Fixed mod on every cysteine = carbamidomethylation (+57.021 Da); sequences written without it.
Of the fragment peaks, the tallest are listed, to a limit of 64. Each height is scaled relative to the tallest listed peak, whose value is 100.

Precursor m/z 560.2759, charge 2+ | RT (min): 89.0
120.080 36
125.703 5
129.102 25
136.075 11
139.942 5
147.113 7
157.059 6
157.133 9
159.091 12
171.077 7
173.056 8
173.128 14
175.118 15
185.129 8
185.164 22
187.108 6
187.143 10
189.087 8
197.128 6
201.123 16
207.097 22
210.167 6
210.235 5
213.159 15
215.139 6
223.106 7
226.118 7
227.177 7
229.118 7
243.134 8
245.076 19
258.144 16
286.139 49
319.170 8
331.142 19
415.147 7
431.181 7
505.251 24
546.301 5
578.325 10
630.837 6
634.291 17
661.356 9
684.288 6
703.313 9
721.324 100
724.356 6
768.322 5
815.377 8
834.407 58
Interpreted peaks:
| m/z | ion |
|---|---|
| 175.118 | y1 |
| 319.170 | y3 |
| 505.251 | y4 |
| 634.291 | y5 |
| 721.324 | y6 |
| 834.407 | y7 |
| 173.056 | b2 |
| 286.139 | b3 |
| 703.313 | y6-18 |
| 258.144 | a3 |
| 173.128 | int. LS-28 |
| 201.123 | int. LS |
| 227.177 | int. LL |
| 159.091 | imm W |
Leading candidate: DGLLSEWSGR (0.99)
PTMs: none | Molecular formula: C48H74N14O17 | Calculated monoisotopic mass: 1118.5356 Da | Intensity explained: 49% | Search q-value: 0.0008 | Protein match: Protein FAM91A1 isoform X7 (LOC103158860, A0A9J7GJ86) | Protein's organism: Cricetulus griseus | Precursor neutral mass: 1118.537 Da

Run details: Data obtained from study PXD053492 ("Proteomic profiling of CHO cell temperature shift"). Origin (species): Cricetulus griseus. The sample: strain: CHO-K1 (monoclonal antibody producing); material: cells; medium: SFM-II; treatment: temperature shift to 31 °C. The peptides result from digestion with trypsin. Instrument: Orbitrap Eclipse (fragmentation by HCD).